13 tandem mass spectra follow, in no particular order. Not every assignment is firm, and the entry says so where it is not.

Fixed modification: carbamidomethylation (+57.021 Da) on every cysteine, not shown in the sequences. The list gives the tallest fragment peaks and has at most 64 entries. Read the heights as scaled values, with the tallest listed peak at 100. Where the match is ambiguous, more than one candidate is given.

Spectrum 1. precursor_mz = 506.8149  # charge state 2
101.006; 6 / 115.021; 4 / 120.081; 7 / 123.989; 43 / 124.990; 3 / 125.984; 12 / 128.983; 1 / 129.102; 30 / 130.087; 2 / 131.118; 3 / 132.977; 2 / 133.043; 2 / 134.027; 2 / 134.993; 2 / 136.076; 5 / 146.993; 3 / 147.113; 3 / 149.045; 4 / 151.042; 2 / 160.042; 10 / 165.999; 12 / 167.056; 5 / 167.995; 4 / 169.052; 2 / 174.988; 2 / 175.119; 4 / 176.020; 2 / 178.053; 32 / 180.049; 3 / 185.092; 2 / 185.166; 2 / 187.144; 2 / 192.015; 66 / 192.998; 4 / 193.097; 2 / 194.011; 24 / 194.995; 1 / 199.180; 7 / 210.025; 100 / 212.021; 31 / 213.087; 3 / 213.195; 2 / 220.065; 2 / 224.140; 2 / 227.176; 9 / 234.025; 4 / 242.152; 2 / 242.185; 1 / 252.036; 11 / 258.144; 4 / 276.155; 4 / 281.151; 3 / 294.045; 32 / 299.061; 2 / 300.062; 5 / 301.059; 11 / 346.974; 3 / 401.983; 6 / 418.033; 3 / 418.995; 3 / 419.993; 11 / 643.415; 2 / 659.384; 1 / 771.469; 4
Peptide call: no reliable match

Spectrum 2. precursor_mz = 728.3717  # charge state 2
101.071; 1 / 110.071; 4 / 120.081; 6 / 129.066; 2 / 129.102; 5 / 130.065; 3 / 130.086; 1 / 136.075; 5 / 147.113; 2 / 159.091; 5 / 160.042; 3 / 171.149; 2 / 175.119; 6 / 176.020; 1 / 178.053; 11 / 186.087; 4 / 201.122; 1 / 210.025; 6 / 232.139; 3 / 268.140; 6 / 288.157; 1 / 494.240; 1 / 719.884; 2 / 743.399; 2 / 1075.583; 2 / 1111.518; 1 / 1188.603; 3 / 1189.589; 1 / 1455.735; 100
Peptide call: no confident match

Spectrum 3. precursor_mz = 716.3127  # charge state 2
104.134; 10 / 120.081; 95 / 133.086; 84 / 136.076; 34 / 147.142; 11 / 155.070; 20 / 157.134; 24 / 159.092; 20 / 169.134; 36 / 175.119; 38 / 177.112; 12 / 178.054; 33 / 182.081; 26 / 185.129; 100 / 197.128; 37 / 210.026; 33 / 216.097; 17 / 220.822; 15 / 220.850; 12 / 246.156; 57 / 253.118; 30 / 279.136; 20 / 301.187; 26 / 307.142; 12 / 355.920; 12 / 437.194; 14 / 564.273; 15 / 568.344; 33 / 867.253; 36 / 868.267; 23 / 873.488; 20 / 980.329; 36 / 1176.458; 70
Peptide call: no confident match

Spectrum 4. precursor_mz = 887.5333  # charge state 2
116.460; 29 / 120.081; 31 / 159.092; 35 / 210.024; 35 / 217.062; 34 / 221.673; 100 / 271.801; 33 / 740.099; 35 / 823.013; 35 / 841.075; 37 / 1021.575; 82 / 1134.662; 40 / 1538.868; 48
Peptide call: AITQLILHLVEGTPIR
Confidence: 60%
Close rivals: something unlisted - 40%
Annotation:
- y9, 1021.58
- y10, 1134.66

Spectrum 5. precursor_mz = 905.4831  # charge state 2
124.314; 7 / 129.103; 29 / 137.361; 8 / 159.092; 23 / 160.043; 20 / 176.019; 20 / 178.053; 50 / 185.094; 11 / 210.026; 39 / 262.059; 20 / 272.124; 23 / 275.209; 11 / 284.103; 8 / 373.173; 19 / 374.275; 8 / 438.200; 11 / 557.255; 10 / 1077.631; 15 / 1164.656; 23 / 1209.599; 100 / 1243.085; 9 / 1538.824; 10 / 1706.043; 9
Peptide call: DGVTTTASGLQYEIVKK
Confidence: 90%
Mods: none | Formula: C79H132N20O28 | Order not shown by the fragments: D1-V3, T5-A7, G9-I14
Annotation:
- y2, 275.21
- y3, 374.28
- y9, 1077.63
- y10, 1164.66
- y14, 1538.82
- b3, 272.12
- b4, 373.17
- y1-H2O, 129.10
- b6-H2O, 557.26

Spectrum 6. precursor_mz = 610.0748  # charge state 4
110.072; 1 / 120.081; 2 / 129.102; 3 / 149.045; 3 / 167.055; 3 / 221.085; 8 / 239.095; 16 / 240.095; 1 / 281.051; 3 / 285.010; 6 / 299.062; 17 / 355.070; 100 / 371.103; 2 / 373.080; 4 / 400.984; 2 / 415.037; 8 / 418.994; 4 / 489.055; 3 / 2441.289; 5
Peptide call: GVFAPLHEPGNVVHLGLQYAYR
Confidence: 60%
Close rivals: something unlisted - 40%
Annotation:
- a2, 129.10
- imm H, 110.07
- imm F, 120.08

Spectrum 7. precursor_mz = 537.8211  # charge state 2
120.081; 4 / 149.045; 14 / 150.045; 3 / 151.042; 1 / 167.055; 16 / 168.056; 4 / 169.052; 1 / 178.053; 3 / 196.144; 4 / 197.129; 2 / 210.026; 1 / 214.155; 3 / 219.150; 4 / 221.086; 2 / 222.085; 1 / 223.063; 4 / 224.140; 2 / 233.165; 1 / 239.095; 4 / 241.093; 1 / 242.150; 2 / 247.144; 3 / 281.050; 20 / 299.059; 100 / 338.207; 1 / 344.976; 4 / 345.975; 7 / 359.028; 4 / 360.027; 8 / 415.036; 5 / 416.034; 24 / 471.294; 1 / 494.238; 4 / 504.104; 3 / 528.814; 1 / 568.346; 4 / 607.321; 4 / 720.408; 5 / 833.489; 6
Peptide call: QLLLLSMTR
Confidence: 90%
Mods: none | Formula: C47H87N13O13S | Order not shown by the fragments: Q1-L2, S6-R9
Annotation:
- y4, 494.24
- y5, 607.32
- y6, 720.41
- y7, 833.49
- b2, 242.15
- b2-H2O, 224.14
- b3-NH3, 338.21
- a2, 214.16
- precursor-H2O^2+, 528.81

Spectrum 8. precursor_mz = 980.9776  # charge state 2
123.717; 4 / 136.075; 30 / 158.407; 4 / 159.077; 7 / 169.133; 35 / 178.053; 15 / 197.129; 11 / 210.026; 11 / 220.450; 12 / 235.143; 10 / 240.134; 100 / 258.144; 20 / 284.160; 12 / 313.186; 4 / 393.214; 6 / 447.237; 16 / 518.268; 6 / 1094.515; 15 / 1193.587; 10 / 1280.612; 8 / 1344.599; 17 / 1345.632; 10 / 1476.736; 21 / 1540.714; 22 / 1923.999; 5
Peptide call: GTVYPVSYTM[Oxidation]TNLAGGWK
Confidence: 90%
Mods: oxidation on M10 | Formula: C89H133N21O27S | Order not shown by the fragments: G1-T2, Y4-P5, S7-Y8, T9-A14, G15-K18
Annotation:
- y4, 447.24
- y10, 1094.52
- y12, 1344.60
- b2, 159.08
- b3, 258.14
- b5, 518.27
- y11-CH4SO, 1193.59
- b3-H2O, 240.13
- internal-PV-CO, 169.13
- internal-PV, 197.13
- internal-PVS, 284.16
- imm Y, 136.08

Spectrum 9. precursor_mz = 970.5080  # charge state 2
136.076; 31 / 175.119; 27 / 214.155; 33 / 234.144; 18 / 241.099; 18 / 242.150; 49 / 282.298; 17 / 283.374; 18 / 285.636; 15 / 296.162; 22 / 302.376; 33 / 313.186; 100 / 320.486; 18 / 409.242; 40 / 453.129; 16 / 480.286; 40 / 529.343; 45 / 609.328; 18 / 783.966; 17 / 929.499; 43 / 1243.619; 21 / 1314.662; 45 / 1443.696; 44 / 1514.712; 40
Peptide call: QLALAEAAQDGDIDLLQR
Confidence: 90%
Mods: none | Formula: C82H138N24O30 | Order not shown by the fragments: Q1-L2, L4-A5, A8-D10, G11-D14, L15-Q17
Annotation:
- y1, 175.12
- y4, 529.34
- y8, 929.50
- y11, 1243.62
- y12, 1314.66
- y13, 1443.70
- b2, 242.15
- b3, 313.19
- b3-NH3, 296.16
- b4-NH3, 409.24
- b5-NH3, 480.29
- b6-NH3, 609.33
- a2, 214.16

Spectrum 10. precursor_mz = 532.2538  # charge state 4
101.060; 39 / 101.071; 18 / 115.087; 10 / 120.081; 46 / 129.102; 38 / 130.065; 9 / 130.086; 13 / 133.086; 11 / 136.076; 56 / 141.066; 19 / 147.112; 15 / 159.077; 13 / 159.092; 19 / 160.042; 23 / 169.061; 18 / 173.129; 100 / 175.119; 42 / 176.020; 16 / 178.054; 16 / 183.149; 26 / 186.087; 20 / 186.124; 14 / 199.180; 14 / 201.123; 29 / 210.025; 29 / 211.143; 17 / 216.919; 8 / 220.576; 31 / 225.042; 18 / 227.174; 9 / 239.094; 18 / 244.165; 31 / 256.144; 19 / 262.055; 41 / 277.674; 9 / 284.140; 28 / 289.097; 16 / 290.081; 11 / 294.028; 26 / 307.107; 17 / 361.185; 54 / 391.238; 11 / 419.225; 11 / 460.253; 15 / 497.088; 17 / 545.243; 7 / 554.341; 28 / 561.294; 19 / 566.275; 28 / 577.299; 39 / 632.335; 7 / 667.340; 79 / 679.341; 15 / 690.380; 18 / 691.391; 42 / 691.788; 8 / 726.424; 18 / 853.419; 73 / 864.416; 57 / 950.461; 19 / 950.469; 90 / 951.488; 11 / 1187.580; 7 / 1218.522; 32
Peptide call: AAFFDRDHEEYLATVGER
Confidence: 90%
Mods: none | Formula: C94H136N26O31 | Order not shown by the fragments: A1-E9, Y11-L12, A13-T14, G16-E17
Annotation:
- y1, 175.12
- y3, 361.19
- y4, 460.25
- y6, 632.34
- b9^2+, 545.24
- b10, 1218.52
- a2, 115.09
- imm F, 120.08
- imm Y, 136.08

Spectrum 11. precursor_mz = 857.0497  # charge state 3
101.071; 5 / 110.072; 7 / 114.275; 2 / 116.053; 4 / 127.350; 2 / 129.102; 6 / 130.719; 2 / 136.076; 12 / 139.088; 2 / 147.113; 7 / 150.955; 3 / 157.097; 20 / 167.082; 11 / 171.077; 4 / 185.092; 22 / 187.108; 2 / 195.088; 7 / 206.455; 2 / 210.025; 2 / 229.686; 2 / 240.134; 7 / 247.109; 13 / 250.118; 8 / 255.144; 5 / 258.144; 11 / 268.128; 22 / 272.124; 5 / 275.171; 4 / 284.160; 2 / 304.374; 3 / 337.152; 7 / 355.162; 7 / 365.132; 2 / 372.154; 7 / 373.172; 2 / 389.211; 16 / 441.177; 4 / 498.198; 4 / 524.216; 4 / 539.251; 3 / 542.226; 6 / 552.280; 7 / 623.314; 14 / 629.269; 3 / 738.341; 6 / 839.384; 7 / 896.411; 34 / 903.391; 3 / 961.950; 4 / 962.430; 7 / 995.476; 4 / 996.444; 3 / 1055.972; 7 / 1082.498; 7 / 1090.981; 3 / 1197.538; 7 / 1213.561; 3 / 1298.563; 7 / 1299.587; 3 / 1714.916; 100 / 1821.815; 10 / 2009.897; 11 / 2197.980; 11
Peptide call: [Gln->pyro-Glu]-QYPSTSTTVEGHTDSVGTDAYNQK
Confidence: 99%
Mods: cyclisation to pyroglutamate on the N-terminus | Formula: C108H161N29O44 | Order not shown by the fragments: Q1-P3, T8-H12
Annotation:
- y1, 147.11
- y2, 275.17
- y3, 389.21
- y4, 552.28
- y5, 623.31
- y6, 738.34
- y7, 839.38
- y8, 896.41
- y9, 995.48
- y10, 1082.50
- y11, 1197.54
- y12, 1298.56
- y17, 1821.82
- y18^2+, 961.95
- y19, 2009.90
- y20^2+, 1055.97
- y21, 2197.98
- b3, 372.15
- b21^2+, 1090.98
- y1-H2O, 129.10
- y2-NH3, 258.14
- y4-NH3^2+, 268.13
- y19-H2O^2+, 996.44
- b4-H2O, 441.18
- b5-H2O, 542.23
- a2, 247.11
- internal-VG, 157.10
- internal-PS-H2O, 167.08
- internal-PS, 185.09
- internal-SV, 187.11
- internal-GH, 195.09
- internal-PSTS, 373.17
- imm Q, 101.07
- imm H, 110.07
- imm Y, 136.08

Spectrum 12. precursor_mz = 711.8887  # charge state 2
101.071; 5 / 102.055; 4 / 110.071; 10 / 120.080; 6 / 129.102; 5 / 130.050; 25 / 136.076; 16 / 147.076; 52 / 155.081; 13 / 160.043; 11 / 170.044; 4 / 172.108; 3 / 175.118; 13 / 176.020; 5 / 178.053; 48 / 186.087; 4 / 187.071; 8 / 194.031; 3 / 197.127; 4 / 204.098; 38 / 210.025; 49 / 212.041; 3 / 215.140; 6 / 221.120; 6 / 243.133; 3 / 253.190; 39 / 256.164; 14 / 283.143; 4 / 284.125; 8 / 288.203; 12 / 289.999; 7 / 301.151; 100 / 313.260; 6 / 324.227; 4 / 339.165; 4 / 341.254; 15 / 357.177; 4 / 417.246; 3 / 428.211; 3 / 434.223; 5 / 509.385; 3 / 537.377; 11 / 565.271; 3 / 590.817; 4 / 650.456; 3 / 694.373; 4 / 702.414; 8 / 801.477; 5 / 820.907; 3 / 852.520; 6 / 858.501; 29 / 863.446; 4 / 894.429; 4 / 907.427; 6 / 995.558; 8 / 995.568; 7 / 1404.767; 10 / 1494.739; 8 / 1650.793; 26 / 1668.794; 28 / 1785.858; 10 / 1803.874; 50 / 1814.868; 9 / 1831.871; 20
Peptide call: EINAHGVSVVEIR
Confidence: 90%
Mods: none | Formula: C61H103N19O20 | Order not shown by the fragments: E1-I2, S8-V10
Annotation:
- y1, 175.12
- y2, 288.20
- y3, 417.25
- y6, 702.41
- y7, 801.48
- y8, 858.50
- y9, 995.57
- y11^2+, 590.82
- b2, 243.13
- b3, 357.18
- b4, 428.21
- b5, 565.27
- b3-H2O, 339.17
- a1, 102.06
- a2, 215.14
- imm H, 110.07

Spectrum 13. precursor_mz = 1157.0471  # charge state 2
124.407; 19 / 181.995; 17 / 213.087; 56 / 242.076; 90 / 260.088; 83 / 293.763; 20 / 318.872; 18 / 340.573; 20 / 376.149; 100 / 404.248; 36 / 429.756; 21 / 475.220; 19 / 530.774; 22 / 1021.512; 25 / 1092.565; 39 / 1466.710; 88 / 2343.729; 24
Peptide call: DSGLPDYVTDSAASATAWTTGVK
Confidence: 60%
Close rivals: something unlisted - 40%
Annotation:
- y4, 404.25
- y10, 1021.51
- y11, 1092.57
- y15, 1466.71
- b3, 260.09
- b3-H2O, 242.08
- internal-PD, 213.09
- internal-PDY, 376.15
- internal-PDYV, 475.22

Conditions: The proteins underwent trypsin digestion. Source instrument: Orbitrap Fusion. Peaks come from MaxQuant's processed lists, in which most multiply charged fragments are given as 1+.